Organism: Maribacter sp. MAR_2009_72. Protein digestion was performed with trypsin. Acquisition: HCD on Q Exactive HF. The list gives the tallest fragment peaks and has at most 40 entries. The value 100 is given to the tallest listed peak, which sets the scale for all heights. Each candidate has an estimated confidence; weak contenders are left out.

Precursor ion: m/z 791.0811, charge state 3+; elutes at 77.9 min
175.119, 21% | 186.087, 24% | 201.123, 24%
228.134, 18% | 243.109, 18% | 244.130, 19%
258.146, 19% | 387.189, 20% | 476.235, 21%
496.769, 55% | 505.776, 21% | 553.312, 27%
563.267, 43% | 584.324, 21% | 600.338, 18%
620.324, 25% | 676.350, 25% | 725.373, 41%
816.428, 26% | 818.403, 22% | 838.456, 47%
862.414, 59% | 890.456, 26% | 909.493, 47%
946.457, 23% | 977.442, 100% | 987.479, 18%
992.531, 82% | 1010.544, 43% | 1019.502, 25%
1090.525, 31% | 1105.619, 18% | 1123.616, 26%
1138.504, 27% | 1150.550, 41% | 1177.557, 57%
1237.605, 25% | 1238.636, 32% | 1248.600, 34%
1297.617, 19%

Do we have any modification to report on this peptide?
Nope.

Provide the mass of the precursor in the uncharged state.
From (m/z − 1.00728) × 3 we get 2370.221 Da.

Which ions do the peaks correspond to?
476.235 -> y4; 563.267 -> y5 +S; 676.350 -> y6 +I; 862.414 -> y8 +GE; 977.442 -> y9 +D; 1090.525 -> y10 +I; 1177.557 -> y11 +S; 1248.600 -> y12 +A; 228.134 -> b2 +NL; 725.373 -> b7; 838.456 -> b8 +L; 909.493 -> b9 +A; 1010.544 -> b10 +T; 505.776 -> b10²⁺; 1123.616 -> b11 +L; 258.146 -> y2-H2O; 387.189 -> y3-H2O; 992.531 -> b10-H2O; 496.769 -> b10-H2O²⁺; 1105.619 -> b11-H2O; 553.312 -> b11-H2O²⁺; 201.123 -> int. SI

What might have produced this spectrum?
NLAHFAALATLASIDGEISAEEK
P(correct): 0.90

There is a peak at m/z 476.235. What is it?
m/z 476.235 = y4; the last 4 residues (AEEK), charge 1+.